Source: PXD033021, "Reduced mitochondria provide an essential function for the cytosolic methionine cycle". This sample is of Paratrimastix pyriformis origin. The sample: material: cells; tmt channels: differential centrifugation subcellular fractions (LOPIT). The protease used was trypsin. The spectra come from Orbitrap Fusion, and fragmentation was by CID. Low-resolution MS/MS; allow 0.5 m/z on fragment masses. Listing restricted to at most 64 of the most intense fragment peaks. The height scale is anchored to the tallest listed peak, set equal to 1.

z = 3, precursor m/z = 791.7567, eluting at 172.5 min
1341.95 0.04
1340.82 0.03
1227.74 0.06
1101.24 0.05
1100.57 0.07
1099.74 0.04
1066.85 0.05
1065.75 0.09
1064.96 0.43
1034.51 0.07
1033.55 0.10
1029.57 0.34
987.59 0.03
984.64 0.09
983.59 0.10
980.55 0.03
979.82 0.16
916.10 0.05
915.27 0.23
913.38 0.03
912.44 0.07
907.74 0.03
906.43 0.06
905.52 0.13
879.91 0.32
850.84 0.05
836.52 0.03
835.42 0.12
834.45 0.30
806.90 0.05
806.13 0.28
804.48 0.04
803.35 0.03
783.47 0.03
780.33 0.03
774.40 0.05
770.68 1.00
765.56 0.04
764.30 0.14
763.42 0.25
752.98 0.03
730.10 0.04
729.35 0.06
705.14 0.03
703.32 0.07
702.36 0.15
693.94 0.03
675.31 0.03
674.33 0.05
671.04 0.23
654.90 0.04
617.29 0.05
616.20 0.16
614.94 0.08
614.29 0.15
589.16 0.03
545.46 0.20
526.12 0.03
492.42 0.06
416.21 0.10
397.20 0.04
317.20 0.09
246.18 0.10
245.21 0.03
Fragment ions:
246.18: y2
317.20: y3
416.21: y4
545.46: y5
616.20: y6
763.42: y7
834.45: y8
905.52: y9
1033.55: y10
702.36: b4
912.44: b6
983.59: b7
1227.74: b9
614.29: b9 2+
1340.82: b10
671.04: b10 2+
770.68: b12 2+
806.13: b13 2+
879.91: b14 2+
915.27: b15 2+
979.82: b16 2+
1064.96: b18 2+
617.29: y6 M+1
703.32: b4 M+1
764.30: y7 M+1
835.42: y8 M+1
906.43: y9 M+1
913.38: b6 M+1
1034.51: y10 M+1
Proposed sequence: [TMT6plex]-TEELPLADELQAAFAEVAAR, probability 0.99
Modified residues: a TMT 6/10/11-plex tag on the N-terminus
Formula: C102[13C]4H170N25[15N]O35
Theoretical neutral mass: 2372.2426 Da
Precursor mass error: +2.4 ppm
Intensity explained: 74%
Backbone bonds with an ion: 13 of 19
Protein's organism: Paratrimastix pyriformis